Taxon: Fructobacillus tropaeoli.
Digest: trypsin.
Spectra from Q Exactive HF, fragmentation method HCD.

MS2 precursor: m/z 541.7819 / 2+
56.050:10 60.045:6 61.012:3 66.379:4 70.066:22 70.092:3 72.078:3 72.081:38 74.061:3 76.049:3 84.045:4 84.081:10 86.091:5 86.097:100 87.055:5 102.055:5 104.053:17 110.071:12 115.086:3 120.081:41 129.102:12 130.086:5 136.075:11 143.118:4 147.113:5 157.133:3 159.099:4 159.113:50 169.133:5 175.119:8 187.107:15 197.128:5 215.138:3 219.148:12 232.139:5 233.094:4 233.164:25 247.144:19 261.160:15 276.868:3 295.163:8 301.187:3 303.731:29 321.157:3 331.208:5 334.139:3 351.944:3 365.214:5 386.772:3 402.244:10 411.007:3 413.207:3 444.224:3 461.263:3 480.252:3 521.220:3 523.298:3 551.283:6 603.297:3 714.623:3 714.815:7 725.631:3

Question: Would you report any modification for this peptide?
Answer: No modification to report.

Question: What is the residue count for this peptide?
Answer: The peptide is 10 residues long.

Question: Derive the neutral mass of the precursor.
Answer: In daltons, 1081.549, from (m/z − 1.00728) × 2.

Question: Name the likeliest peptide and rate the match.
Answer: SVMTLADFAK
ID confidence: 0.95

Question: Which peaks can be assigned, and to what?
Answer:
y1	147.113
y3	365.214
y4	480.252
y5	551.283
b2	187.107
y1-18	129.102
y1-17	130.086
a1	60.045
a2	159.113
int TL-18	197.128
int TL	215.138
int MT	233.094
int ADF	334.139
Imm-V	72.081
Imm-T	74.061
Imm-K-17	84.081
Imm-L/I	86.097
Imm-M	104.053
Imm-F	120.081

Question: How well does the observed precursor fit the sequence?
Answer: The expected m/z is 541.7812, making the error +1.4 ppm.

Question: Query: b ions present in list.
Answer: b2.